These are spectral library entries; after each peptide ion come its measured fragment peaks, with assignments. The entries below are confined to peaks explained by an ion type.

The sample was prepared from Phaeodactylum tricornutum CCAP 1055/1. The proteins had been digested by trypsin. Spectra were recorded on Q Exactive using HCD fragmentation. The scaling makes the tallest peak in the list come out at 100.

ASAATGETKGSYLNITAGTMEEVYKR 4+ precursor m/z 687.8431
pic 212.102 / 100 = b3-H2O
pic 1112.533 / 87 = y9
pic 131.081 / 53 = a2
pic 1183.569 / 52 = y10
pic 823.429 / 48 = y6
pic 175.118 / 48 = y1
pic 159.076 / 47 = b2
pic 1284.617 / 41 = y11
pic 954.467 / 38 = y7
pic 136.075 / 36 = Imm-Y
pic 694.380 / 32 = y5
pic 1055.500 / 31 = y8
pic 228.133 / 30 = LN internal
pic 230.112 / 29 = b3
pic 565.340 / 27 = y4
pic 301.149 / 22 = b4
pic 303.212 / 21 = y2
pic 466.274 / 21 = y3
pic 557.269 / 20 = y9²⁺ isotope
pic 642.811 / 20 = y11²⁺
pic 200.138 / 18 = LN-CO internal
pic 556.771 / 17 = y9²⁺
pic 104.052 / 17 = Imm-M
pic 143.080 / 15 = AA internal
pic 592.286 / 14 = y10²⁺
pic 261.089 / 10 = ME internal
pic 230.148 / 10 = TK internal
Confidence: 0.99

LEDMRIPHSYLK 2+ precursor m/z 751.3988
pic 531.263 / 100 = b9-H2O²⁺
pic 540.267 / 93 = b9²⁺
pic 496.752 / 67 = b8²⁺
pic 260.196 / 52 = y2
pic 147.112 / 49 = y1
pic 645.302 / 47 = b5
pic 758.383 / 47 = b6
pic 129.102 / 40 = y1-H2O
pic 215.139 / 32 = a2
pic 992.498 / 30 = b8
pic 510.289 / 29 = y4
pic 730.385 / 28 = a6
pic 744.403 / 25 = y6
pic 612.797 / 25 = b10-H2O²⁺
pic 647.346 / 22 = y5
pic 423.261 / 22 = y3
pic 572.815 / 21 = y9²⁺
pic 235.120 / 21 = PH internal
pic 130.086 / 20 = y1-NH3
pic 621.798 / 18 = b10²⁺
pic 1242.581 / 18 = b10
pic 358.161 / 17 = b3
pic 136.076 / 17 = Imm-Y
pic 223.108 / 17 = SY-CO internal
pic 243.134 / 16 = b2
pic 251.103 / 12 = SY internal
pic 207.125 / 11 = PH-CO internal
pic 1061.508 / 9 = b9-H2O
pic 628.276 / 8 = b5-NH3
Confidence: 0.99